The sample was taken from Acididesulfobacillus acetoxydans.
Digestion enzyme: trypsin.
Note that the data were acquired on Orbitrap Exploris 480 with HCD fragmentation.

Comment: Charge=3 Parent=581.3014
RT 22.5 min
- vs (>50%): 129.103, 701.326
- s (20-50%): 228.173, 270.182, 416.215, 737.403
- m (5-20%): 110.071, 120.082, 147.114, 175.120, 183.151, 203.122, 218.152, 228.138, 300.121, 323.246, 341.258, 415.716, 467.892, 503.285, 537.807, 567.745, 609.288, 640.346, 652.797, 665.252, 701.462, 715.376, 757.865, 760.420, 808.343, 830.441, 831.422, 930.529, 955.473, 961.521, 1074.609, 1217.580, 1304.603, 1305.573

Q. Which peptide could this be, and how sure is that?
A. VKLPSDFW[Dioxidation]PHGEVAK, 0.90

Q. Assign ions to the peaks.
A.
110.071	imm H
120.082	imm F
129.103	y1-H2O
147.114	y1
218.152	y2
228.173	b2
300.121	int PSD
323.246	b3-H2O
341.258	b3
467.892	y12^3
503.285	y5
609.288	y10^2
640.346	y6
652.797	y11^2
701.326	y12^2
737.403	y7
757.865	y13^2
955.473	y8
1217.580	y10
1304.603	y11